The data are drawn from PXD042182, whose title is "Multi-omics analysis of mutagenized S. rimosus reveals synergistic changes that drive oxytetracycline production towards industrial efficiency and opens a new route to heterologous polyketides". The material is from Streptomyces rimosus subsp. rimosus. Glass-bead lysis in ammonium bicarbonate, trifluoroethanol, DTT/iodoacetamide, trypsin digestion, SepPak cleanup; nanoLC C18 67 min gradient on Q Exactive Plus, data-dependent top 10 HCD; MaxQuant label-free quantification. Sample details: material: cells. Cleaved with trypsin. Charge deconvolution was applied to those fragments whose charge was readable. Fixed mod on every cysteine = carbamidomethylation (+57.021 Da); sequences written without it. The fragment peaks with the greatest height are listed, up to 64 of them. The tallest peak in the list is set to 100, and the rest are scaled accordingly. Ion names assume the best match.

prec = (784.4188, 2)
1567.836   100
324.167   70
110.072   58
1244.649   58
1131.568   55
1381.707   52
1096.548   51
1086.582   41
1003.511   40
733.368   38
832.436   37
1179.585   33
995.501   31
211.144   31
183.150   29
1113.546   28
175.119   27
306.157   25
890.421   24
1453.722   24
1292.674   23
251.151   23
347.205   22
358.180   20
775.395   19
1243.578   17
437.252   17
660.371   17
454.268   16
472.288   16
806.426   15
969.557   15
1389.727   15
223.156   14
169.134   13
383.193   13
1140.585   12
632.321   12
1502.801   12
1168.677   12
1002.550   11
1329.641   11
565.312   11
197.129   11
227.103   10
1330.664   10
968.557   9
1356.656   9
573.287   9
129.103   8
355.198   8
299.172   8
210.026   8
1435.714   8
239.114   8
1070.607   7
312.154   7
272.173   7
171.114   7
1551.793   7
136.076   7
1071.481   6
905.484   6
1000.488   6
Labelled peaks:
  1567.836 parent
  1086.582 y_10
  175.119 y_1
  169.134 a_2
  383.193 b_4
  197.129 b_2
  355.198 a_4
Candidate peptides:
1. VPEGVPLVEGSTLDR [fairly confident]
Mods: none
Chemical formula: C68H114N18O24
Calculated mass: 1566.8253 Da
Cleavages seen: 4 of 14
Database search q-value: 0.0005
Organism: Streptomyces rimosus
Observed mass: 1566.823 Da
Residues whose order the peaks leave open: V1-P2, E3-G4, P6-D14